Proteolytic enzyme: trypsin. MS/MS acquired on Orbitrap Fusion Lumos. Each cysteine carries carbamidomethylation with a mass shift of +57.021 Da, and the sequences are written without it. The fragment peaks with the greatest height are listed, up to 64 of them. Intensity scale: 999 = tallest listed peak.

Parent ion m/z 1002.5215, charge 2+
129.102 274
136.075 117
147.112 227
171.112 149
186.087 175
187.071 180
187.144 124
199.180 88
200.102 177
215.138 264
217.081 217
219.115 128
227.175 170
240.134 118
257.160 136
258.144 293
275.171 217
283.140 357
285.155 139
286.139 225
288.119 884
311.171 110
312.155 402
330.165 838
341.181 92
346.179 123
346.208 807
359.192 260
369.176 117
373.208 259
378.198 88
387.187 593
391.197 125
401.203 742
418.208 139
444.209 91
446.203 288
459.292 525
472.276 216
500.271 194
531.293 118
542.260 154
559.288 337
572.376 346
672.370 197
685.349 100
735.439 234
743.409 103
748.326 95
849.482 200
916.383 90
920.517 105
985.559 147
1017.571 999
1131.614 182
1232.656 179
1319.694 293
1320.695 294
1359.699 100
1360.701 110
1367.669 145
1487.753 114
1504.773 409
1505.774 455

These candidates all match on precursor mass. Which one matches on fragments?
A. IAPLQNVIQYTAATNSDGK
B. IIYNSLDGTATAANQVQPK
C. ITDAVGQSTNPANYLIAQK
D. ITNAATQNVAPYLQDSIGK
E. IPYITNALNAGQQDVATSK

Select C (ITDAVGQSTNPANYLIAQK). Matched fragment ions of the b and y series: 2 for A, 2 for B, 18 for C, 2 for D and 1 for E.

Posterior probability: 99%
Explained peaks: 1017.571 -> y9 | 288.119 -> internal TDA | 330.165 -> b3 | 346.208 -> y3 | 401.203 -> b4 | 387.187 -> internal TDAV | 459.292 -> y4 | 1505.774 -> y14 isotope | 1504.773 -> y14 | 312.155 -> b3-H2O | 283.140 -> internal NPA | 572.376 -> y5 | 559.288 -> internal PANYL | 1320.695 -> y12 isotope | 1319.694 -> y12 | 258.144 -> y2-NH3 | 446.203 -> internal PANY | 129.102 -> y1-H2O | 215.138 -> b2 | 373.208 -> a4 | 735.439 -> y6 | 147.112 -> y1 | 286.139 -> internal DAV | 275.171 -> y2 | 217.081 -> internal TD | 472.276 -> a5 | 849.482 -> y7 | 672.370 -> internal PANYLI | 500.271 -> b5 | 1131.614 -> y10 | 187.071 -> internal DA | 1232.656 -> y11 | 200.102 -> internal AQ | 186.087 -> internal GQ | 227.175 -> internal LI | 171.112 -> internal AV | 285.155 -> internal VGQ | 257.160 -> y2-H2O | 391.197 -> internal NYL | 187.144 -> a2 | 136.075 -> immonium Y | 1487.753 -> y14-NH3 | 920.517 -> y8 | 685.349 -> b7 | 199.180 -> internal LI-CO